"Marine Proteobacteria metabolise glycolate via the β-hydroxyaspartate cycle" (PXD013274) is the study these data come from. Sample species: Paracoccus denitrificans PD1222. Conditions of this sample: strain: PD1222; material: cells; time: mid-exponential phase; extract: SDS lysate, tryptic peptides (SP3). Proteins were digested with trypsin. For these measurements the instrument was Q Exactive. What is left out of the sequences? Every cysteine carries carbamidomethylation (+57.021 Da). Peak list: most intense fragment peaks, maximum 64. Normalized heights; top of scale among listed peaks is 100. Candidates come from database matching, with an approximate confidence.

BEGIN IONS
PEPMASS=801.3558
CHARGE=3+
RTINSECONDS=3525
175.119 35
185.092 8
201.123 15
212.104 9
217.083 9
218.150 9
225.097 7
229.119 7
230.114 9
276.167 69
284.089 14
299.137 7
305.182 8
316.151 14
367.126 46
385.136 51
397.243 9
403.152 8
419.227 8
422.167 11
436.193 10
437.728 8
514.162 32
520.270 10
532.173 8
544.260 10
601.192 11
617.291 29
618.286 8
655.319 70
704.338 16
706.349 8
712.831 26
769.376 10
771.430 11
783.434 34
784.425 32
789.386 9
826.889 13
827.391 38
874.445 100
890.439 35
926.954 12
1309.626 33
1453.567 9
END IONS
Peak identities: 218.150 (y2); 305.182 (y3); 419.227 (y5); 520.270 (y6); 706.349 (y7); 874.445 (y9); 437.728 (y9(2+)); 1309.626 (y13); 655.319 (y13(2+)); 712.831 (y14(2+)); 769.376 (y15(2+)); 826.889 (y16(2+)); 926.954 (y18(2+)); 403.152 (b4); 201.123 (y2-17); 284.089 (b3-18); 385.136 (b4-18); 532.173 (b5-18); 212.104 (int. PN); 217.083 (int. DT); 225.097 (int. SH); 229.119 (int. LD); 299.137 (int. PNS); 316.151 (int. SLD); 436.193 (int. PNSH)
ID: EGDTM(ox)SLDIDPNSHPAWTGGSAK, 99%
Modified residues: oxidation on M5
Explained intensity: 51%
Backbone bonds with an ion: 12 of 22
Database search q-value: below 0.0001
Protein match: Large ribosomal subunit protein bL31 (rpmE, A1B8V7)
Protein positions: 31-53
Species: Paracoccus denitrificans
Order not shown by the fragments: E1-T4, S6-L7, P11-H14, P15-A16, A22-K23